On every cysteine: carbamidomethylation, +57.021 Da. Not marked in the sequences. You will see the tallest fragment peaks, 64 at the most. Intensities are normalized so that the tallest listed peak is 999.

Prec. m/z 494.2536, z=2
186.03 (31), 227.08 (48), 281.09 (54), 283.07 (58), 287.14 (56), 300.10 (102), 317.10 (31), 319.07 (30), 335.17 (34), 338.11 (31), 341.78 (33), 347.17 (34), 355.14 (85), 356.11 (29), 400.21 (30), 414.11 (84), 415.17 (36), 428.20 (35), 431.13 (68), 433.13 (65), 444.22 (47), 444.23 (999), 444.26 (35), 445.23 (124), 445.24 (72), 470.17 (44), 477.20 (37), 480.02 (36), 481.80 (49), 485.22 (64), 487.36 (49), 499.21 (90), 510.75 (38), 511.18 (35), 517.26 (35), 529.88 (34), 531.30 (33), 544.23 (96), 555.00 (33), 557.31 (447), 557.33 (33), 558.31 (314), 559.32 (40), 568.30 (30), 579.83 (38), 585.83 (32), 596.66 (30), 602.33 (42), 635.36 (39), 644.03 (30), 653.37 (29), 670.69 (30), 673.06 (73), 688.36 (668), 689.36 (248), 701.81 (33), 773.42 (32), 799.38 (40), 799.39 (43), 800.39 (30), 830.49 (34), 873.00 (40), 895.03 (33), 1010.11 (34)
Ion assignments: y3 +TAR 347.17, y4 +P 444.23, y5 +I 557.31, y6 +M 688.36, b4 300.10, b5 +M 431.13, b6 +I 544.23, y7-NH3 799.39, b4-NH3 283.07, b5-NH3 414.11, y6 isotope 689.36
Rank 1: GGGQMIPTAR
Conf.: 99%
PTMs: none | Formula: C40H70N14O13S | Backbone bonds with an ion: 4 of 9 | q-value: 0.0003 | Source protein: Elongation factor 2 (EF2, Q9M655) | Position in protein: 673-682 | Order not fixed by the main ion series: G1-Q4, T8-R10

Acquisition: The sample is from Euglena gracilis. Experimental condition: strain: NIES-48; material: cells; treatment: aerobic; medium: nitrogen-free modified Cramer-Myers medium pH 3.5; extract: K-epsilon-GG ubiquitin remnant peptide enrichment; method: timsTOF HT, 60 min gradient, DDA. Digestion enzyme: trypsin. Low-resolution MS/MS; allow 0.5 m/z on fragment masses.